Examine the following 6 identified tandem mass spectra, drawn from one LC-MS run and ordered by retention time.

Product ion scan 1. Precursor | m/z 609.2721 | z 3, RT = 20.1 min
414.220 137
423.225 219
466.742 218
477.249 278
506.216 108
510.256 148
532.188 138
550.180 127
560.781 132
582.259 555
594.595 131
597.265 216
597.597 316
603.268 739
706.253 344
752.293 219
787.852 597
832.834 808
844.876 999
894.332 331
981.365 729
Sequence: [+304.2071]-HNSTTSSTSSGGY[+79.9663]R
Estimated probability: 90%
PTMs: a TMTpro tag on the N-terminus and phosphorylation on Y13
Species: Homo sapiens
Matched peaks: 532.188 -> y4; 706.253 -> y6; 894.332 -> y8; 981.365 -> y9; 423.225 -> b5^2; 466.742 -> b6^2; 510.256 -> b7^2; 560.781 -> b8^2; 414.220 -> b5-18^2; 603.268 -> p-18^3

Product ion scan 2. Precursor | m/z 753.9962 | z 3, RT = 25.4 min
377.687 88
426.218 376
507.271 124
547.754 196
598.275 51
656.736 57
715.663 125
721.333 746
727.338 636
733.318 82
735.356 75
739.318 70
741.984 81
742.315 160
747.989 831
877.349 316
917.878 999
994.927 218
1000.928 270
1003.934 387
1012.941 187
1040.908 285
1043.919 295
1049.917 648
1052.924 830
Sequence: [+304.2071]-SDNNY[+79.9663]STPNERGDHNR
Estimated probability: 85%
Other possibilities: none of these 15%
PTMs: a TMTpro tag on the N-terminus and phosphorylation on Y5
Species: Homo sapiens
Matched peaks: 426.218 -> y3; 377.687 -> y6^2; 547.754 -> y9^2; 877.349 -> y14^2; 507.271 -> b2; 735.356 -> b4; 917.878 -> b13^2; 721.333 -> p-98^3; 747.989 -> p-18^3

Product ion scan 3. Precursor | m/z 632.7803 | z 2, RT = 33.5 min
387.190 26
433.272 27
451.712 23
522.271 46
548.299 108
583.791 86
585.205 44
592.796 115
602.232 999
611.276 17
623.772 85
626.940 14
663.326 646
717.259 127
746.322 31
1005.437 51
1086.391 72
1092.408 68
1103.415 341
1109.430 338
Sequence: [+304.2071]-QDDPSY[+79.9663]R
Estimated probability: 90%
PTMs: a TMTpro tag on the N-terminus and phosphorylation on Y6
Species: Homo sapiens
Matched peaks: 602.232 -> y4; 717.259 -> y5; 433.272 -> b1; 548.299 -> b2; 663.326 -> b3; 585.205 -> y4-17; 583.791 -> p-98^2; 623.772 -> p-18^2

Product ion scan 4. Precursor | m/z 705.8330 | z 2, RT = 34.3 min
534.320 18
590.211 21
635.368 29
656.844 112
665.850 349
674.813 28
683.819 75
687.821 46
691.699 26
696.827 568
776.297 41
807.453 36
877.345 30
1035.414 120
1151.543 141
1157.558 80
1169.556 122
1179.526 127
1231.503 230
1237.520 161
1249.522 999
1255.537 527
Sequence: [+304.2071]-AGTTATY[+79.9663]EGR
Estimated probability: 99%
PTMs: a TMTpro tag on the N-terminus and phosphorylation on Y7
Species: Homo sapiens
Matched peaks: 776.297 -> y6; 877.345 -> y7; 1035.414 -> y9; 534.320 -> b3; 635.368 -> b4; 807.453 -> b6; 1179.526 -> b8; 656.844 -> p-98^2; 696.827 -> p-18^2

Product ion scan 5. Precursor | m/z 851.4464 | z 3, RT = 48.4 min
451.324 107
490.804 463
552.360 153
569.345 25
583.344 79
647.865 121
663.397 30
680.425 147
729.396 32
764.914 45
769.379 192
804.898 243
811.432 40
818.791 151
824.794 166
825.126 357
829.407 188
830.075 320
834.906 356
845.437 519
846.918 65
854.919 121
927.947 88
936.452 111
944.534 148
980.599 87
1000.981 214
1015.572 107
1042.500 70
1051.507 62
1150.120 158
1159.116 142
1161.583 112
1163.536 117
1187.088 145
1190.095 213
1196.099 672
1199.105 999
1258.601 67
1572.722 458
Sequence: [+304.2071]-GK[+304.2071]ADGGAEY[+79.9663]ATYQTK[+304.2071]
Estimated probability: 99%
PTMs: a TMTpro tag on the N-terminus, a TMTpro tag on K2, phosphorylation on Y9 and a TMTpro tag on K15
Matched peaks: 451.324 -> y1; 680.425 -> y3; 944.534 -> y5; 1015.572 -> y6; 1258.601 -> y7; 1572.722 -> y11; 980.599 -> b4; 490.804 -> b4^2; 583.344 -> b7^2; 647.865 -> b8^2; 769.379 -> b9^2; 804.898 -> b10^2; 1000.981 -> b13^2; 1051.507 -> b14^2; 663.397 -> y3-17; 927.947 -> b12-18^2; 1042.500 -> b14-18^2; 818.791 -> p-98^3; 845.437 -> p-18^3

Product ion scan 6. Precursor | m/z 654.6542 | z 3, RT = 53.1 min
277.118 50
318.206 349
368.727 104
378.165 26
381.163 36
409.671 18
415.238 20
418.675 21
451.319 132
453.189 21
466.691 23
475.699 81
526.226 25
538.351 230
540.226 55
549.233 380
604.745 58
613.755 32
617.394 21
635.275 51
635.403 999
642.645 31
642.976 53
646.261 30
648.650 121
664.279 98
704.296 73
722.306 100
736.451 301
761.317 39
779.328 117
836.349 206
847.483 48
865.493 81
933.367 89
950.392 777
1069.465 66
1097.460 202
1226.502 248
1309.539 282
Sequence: [+304.2071]-Y[+79.9663]SSGGNFETPSK[+304.2071]
Estimated probability: 99%
PTMs: a TMTpro tag on the N-terminus, phosphorylation on Y1 and a TMTpro tag on K12
Species: Homo sapiens
Matched peaks: 451.319 -> y1; 538.351 -> y2; 635.403 -> y3; 318.206 -> y3^2; 736.451 -> y4; 368.727 -> y4^2; 865.493 -> y5; 635.275 -> b2; 722.306 -> b3; 779.328 -> b4; 836.349 -> b5; 950.392 -> b6; 1097.460 -> b7; 1226.502 -> b8; 617.394 -> y3-18; 847.483 -> y5-18; 704.296 -> b3-18; 761.317 -> b4-18; 933.367 -> b6-17; 1309.539 -> b9-18; 1069.465 -> a7; 648.650 -> p-18^3; 277.118 -> internal FE; 378.165 -> internal FET

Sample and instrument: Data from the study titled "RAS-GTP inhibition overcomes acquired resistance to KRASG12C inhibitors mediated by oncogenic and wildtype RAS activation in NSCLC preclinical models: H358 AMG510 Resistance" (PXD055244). The sample under study is from Homo sapiens. The study examines how non-small cell lung cancer cells acquire resistance to the KRAS G12C inhibitor AMG510 (sotorasib). Parental and AMG510-resistant H358 cells, each untreated or treated with AMG510 in triplicate, were multiplexed with TMT. They were profiled for protein expression, global phosphorylation (IMAC) and tyrosine phosphorylation. Sample conditions: strain: NCI-H358; material: cells; mixed: parental and AMG510-resistant cells, untreated or AMG510-treated, 3 replicates each. The digesting enzyme was trypsin. Tandem mass spectra were obtained on Q Exactive.